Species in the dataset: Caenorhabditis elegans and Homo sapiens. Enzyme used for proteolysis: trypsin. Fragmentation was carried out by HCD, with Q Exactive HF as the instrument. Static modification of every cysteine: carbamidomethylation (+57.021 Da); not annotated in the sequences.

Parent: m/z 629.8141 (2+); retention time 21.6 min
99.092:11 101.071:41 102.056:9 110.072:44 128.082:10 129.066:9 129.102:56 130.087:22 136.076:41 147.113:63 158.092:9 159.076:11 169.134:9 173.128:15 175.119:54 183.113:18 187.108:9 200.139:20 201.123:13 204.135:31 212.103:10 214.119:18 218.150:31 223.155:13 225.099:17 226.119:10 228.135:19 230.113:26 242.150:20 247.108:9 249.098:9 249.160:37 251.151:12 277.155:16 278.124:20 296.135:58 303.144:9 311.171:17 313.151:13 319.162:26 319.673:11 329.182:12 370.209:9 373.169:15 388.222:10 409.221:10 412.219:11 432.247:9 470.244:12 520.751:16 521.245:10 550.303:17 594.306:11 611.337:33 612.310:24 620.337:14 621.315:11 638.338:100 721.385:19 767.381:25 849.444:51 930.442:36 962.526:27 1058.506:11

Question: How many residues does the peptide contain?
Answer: Residue count: 11.

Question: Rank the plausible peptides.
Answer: VTQYEPATGHR (prob. 99%)

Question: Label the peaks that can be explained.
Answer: 638.338 (y6); 296.135 (int(TGH)); 175.119 (y1); 110.072 (immonium H); 101.071 (immonium Q); 136.076 (immonium Y); 930.442 (y8); 230.113 (int(ATG)); 767.381 (y7); 278.124 (int(TGH-18)); 183.113 (b2-18); 311.171 (b3-18); 520.751 (y9-18^2); 173.128 (a2); 201.123 (b2); 470.244 (y4); 329.182 (b3); 319.673 (y6^2); 621.315 (y6-17); 1058.506 (y9); 212.103 (int(ATG-18)); 521.245 (y9-17^2); 158.092 (y1-17); 102.056 (immonium E)

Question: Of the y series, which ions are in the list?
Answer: y1, y4, y6, y7, y8 and y9.

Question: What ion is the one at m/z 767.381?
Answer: m/z 767.381 is labelled y7, which refers to the last 7 residues (EPATGHR), charge 1+.

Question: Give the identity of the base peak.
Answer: Peak m/z 638.338 -> y6: the last 6 residues (PATGHR), charge 1+.